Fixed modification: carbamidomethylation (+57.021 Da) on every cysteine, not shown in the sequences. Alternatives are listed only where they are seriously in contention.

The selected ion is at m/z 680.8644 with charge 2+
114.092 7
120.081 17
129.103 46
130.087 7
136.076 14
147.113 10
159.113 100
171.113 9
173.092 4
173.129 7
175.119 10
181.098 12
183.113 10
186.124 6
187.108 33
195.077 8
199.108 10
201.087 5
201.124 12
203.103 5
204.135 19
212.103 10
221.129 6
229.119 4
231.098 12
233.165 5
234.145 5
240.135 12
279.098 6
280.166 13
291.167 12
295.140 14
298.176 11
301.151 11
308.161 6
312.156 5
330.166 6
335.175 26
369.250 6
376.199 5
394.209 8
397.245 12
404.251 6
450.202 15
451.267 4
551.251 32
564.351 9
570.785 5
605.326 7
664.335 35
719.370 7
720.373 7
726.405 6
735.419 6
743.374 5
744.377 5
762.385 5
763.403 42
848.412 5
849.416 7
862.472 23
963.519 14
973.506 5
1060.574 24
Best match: SVNPTVVLTDMGK (confidence 99%)
Mods: none | Elemental formula: C58H101N15O20S | Source protein: Carbonyl reductase [NADPH] 2 (Cbr2, P08074) | Protein positions: 176-188 | Organism: Mus musculus | Specificity: one end was not made by the enzyme | Order not shown by the fragments: S1-V2
Peak labels: 129.103 y1-18; 130.087 y1-17; 147.113 y1; 159.113 a2; 171.113 internal PT-28; 173.129 internal TV-28; 181.098 internal PT-18; 183.113 internal TV-18; 186.124 y2-18; 187.108 b2; 199.108 internal PT; 201.124 internal TV; 204.135 y2; 212.103 internal NP; 280.166 internal PTV-18; 298.176 internal PTV; 301.151 b3; 312.156 internal LTD-18; 330.166 internal LTD; 335.175 y3; 397.245 internal PTVV; 450.202 y4; 551.251 y5; 664.335 y6; 763.403 y7; 862.472 y8; 963.519 y9; 1060.574 y10

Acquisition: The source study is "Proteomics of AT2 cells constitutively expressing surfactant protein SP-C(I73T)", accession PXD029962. In terms of species, the sample is from Mus musculus. Experimental condition: strain: C57BL/6J; material: isolated lung alveolar type 2 cells; genotype: wild type (WT/CreERT). Digestion of the proteins employed trypsin. MS/MS on Q Exactive HF, fragmentation by HCD.